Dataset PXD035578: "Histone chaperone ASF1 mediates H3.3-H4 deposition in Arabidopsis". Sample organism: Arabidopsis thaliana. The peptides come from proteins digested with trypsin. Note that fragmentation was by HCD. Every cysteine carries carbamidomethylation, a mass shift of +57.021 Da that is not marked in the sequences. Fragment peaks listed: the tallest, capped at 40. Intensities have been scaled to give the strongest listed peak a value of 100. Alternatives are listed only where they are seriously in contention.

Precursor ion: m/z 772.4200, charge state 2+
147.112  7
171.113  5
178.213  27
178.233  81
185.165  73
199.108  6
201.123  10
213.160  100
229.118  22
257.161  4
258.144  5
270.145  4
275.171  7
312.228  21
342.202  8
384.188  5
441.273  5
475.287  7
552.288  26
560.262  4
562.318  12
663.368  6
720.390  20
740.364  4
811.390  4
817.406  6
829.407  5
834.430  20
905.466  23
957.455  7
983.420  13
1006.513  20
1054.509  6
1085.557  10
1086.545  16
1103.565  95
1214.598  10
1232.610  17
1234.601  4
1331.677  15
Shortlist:
- VIVEPTANGTSSLQK, probability 99%
PTMs: none; Elemental formula: C66H114N18O24; Monoisotopic mass: 1542.8253 Da; Mass error: +0.1 ppm; Intensity explained: 79%; Bond coverage: 12 of 14; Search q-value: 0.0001; Order not fixed by the main ion series: V1-I2, S12-L13
Peak annotations:
- b_2, 213.160
- y_11, 1103.565
- a_2, 185.165
- y_11^2+, 552.288
- y_9, 905.466
- int VE, 229.118
- b_3, 312.228
- y_10, 1006.513
- y_8, 834.430
- y_7, 720.390
- y_12, 1232.610
- y_11-NH3, 1086.545
- y_13, 1331.677
- y_5, 562.318
- y_11-H2O, 1085.557
- y_12-H2O, 1214.598
- int SL, 201.123
- int IVE, 342.202
- y_2, 275.171
- y_4, 475.287
- y_1, 147.112
- int PT, 199.108
- y_6, 663.368
- y_8-NH3, 817.406
- int PT-CO, 171.113
- b_4, 441.273
- y_2-NH3, 258.144
- int PTAN, 384.188
- y_2-H2O, 257.161
- int PTA, 270.145